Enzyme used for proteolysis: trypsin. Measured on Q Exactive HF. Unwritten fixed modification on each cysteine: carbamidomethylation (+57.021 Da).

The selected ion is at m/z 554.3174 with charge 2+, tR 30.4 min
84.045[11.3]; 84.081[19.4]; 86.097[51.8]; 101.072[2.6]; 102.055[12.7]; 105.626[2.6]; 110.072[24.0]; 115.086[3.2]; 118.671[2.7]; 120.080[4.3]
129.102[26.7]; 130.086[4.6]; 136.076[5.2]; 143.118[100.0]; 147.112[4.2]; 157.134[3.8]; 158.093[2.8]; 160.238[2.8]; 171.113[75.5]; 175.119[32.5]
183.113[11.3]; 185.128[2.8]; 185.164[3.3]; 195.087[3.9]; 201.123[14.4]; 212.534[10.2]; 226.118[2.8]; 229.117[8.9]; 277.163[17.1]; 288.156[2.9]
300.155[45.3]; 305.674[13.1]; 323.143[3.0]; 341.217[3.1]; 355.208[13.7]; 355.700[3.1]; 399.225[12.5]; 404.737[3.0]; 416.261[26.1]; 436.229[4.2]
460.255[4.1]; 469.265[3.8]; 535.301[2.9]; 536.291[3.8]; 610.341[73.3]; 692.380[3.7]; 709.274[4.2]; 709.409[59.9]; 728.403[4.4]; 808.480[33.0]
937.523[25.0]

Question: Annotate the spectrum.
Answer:
mz,ion
175.119,y1 +R
416.261,y4 +GAL
277.163,y5^2 +H
610.341,y6 +G
305.674,y6^2
709.409,y7 +V
355.208,y7^2
808.480,y8 +V
937.523,y9 +E
469.265,y9^2
171.113,b2 +GI
300.155,b3 +E
399.225,b4 +V
158.093,y1-17
536.291,y5-17
460.255,y9-18^2
143.118,a2
157.134,int. AL-28
185.128,int. AL
195.087,int. GH
201.123,int. EV-28
229.117,int. EV
323.143,int. GHGA
84.045,imm. E-18
86.097,imm. L/I
102.055,imm. E
110.072,imm. H

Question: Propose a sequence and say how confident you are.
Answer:
- GIEVVGHGALR, probability 0.99

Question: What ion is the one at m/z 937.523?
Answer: Assignment for m/z 937.523: y9, i.e. the last 9 residues (EVVGHGALR), charge 1+.